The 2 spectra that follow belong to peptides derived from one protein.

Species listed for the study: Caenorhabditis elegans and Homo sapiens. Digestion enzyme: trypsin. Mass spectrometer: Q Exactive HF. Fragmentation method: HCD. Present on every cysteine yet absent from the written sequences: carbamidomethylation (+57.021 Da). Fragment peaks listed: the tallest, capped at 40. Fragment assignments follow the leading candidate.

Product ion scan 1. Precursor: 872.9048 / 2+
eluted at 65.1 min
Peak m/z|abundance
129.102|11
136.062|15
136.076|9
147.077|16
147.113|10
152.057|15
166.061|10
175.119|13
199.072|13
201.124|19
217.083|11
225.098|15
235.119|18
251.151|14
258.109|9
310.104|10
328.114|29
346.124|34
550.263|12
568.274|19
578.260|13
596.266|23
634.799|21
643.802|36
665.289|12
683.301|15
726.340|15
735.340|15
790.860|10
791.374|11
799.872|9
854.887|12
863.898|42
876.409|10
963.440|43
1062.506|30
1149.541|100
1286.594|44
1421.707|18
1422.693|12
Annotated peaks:
147.077,y1
876.409,y7
963.440,y8
1062.506,y9
1149.541,y10
1286.594,y11
643.802,y11^2+
217.083,b2
346.124,b3
596.266,b5
683.301,b6
735.340,b13^2+
799.872,b14^2+
258.109,y2-H2O
634.799,y11-H2O^2+
199.072,b2-H2O
328.114,b3-H2O
578.260,b5-H2O
665.289,b6-H2O
726.340,b13-H2O^2+
790.860,b14-H2O^2+
568.274,a5
863.898,precursor-H2O^2+
225.098,internal HS
251.151,internal LH
Peptide candidates:
1. ESELHSVSSRLEDEQ (99%)

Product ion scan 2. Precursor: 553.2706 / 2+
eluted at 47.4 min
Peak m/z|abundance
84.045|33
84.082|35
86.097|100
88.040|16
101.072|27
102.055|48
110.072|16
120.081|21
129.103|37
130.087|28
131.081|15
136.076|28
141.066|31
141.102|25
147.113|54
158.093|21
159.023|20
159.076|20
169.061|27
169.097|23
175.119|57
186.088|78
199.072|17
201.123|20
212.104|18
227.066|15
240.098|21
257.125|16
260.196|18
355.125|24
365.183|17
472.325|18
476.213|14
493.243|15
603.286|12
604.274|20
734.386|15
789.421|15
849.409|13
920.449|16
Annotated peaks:
147.113,y1
365.183,y2
493.243,y3
734.386,y5
849.409,y6
920.449,y7
186.088,b2
257.125,b3
129.103,y1-H2O
130.087,y1-NH3
476.213,y3-NH3
603.286,y4-H2O
604.274,y4-NH3
169.061,b2-NH3
240.098,b3-NH3
355.125,b4-NH3
158.093,a2
84.045,Q-NH3 immonium
84.082,K-NH3 immonium
86.097,L/I immonium
88.040,D immonium
101.072,Q immonium
Peptide candidates:
1. ANADIQQW(diox)K (90%)

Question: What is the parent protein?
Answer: Myosin-4 (unc-54, P02566, Caenorhabditis elegans).